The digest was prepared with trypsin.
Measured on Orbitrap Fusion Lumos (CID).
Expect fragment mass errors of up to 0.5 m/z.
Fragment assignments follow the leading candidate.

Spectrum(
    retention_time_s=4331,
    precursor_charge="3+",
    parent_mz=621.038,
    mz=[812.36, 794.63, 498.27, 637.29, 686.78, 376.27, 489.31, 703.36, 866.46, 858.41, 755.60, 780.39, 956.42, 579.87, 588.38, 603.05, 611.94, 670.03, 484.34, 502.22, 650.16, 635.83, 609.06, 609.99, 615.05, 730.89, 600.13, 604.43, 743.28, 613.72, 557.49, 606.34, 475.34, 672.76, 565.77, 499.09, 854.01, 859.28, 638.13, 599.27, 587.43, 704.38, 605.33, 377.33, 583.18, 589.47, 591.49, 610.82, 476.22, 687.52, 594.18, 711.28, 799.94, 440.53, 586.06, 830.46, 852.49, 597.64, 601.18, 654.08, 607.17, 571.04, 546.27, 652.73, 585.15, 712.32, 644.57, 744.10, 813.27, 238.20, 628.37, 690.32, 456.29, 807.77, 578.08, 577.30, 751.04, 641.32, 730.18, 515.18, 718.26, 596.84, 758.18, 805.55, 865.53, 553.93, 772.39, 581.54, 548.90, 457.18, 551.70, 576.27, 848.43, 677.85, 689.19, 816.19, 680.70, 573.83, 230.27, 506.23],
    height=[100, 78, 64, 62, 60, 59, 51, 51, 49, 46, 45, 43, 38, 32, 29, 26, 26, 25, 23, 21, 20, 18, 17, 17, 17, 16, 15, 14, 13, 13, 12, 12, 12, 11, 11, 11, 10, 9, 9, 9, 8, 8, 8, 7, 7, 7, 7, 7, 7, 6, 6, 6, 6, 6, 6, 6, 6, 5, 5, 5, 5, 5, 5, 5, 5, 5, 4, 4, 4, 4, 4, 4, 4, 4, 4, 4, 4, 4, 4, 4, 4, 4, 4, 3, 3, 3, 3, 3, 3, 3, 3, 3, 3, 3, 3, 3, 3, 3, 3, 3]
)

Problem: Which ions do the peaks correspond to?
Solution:
| m/z | ion |
|---|---|
| 376.27 | y1+ |
| 489.31 | y2+ |
| 588.38 | y3+ |
| 703.36 | y4+ |
| 866.46 | y5+ |
| 502.22 | y6++ |
| 604.43 | y8++ |
| 456.29 | b2+ |
| 858.41 | b6+ |
| 498.27 | b7++ |
| 579.87 | b8++ |
| 637.29 | b9++ |
| 686.78 | b10++ |
| 743.28 | b11++ |
| 848.43 | y5-H2O+ |
| 615.05 | precursor-H2O+++ |
| 377.33 | y1+ isotope |
| 589.47 | y3+ isotope |
| 704.38 | y4+ isotope |
| 859.28 | b6+ isotope |

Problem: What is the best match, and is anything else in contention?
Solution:
1) (tmt)-LLTPGFHYDVLK(tmt) (99%)